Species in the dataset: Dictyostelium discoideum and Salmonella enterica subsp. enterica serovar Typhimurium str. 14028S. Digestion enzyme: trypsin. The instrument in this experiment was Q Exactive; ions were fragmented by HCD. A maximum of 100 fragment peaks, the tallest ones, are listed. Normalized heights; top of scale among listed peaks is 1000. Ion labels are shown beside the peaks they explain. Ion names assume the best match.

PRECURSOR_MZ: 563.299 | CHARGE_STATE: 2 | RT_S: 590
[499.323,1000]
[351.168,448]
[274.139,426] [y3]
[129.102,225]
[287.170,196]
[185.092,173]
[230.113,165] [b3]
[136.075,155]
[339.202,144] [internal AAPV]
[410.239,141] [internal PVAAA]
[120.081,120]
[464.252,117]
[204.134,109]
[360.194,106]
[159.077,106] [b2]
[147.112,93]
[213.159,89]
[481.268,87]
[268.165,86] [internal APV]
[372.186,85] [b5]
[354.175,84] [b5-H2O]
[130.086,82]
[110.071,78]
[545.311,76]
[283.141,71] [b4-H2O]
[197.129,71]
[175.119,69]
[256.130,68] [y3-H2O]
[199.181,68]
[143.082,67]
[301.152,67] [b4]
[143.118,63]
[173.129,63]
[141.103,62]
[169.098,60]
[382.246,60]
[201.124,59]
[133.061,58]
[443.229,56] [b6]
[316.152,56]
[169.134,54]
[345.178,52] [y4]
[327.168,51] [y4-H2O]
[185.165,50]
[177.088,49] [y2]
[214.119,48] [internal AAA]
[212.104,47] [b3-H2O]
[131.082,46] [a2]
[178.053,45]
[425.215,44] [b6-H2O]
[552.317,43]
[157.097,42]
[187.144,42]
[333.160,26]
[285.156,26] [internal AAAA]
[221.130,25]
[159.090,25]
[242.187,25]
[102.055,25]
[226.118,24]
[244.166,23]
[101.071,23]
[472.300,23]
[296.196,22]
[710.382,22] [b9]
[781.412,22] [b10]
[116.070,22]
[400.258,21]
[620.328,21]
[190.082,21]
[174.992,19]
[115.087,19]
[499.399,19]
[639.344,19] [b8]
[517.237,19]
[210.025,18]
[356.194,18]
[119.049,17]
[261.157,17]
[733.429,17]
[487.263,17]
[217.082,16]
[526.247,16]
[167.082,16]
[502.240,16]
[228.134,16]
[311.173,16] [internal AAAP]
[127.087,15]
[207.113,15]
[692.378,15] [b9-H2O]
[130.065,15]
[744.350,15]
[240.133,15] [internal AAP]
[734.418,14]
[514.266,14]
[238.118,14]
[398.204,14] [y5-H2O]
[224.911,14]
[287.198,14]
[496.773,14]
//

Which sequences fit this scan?
SAAAAAPVAAAPSA
Estimated confidence: 0.99
Other possibilities: nothing close

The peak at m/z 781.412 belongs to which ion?
m/z 781.412 is labelled b10, which refers to the first 10 residues (SAAAAAPVAA), charge 1+.

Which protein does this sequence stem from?
Large ribosomal subunit protein uL10 (rplp0, P22685, Dictyostelium discoideum), residues 263 to 276.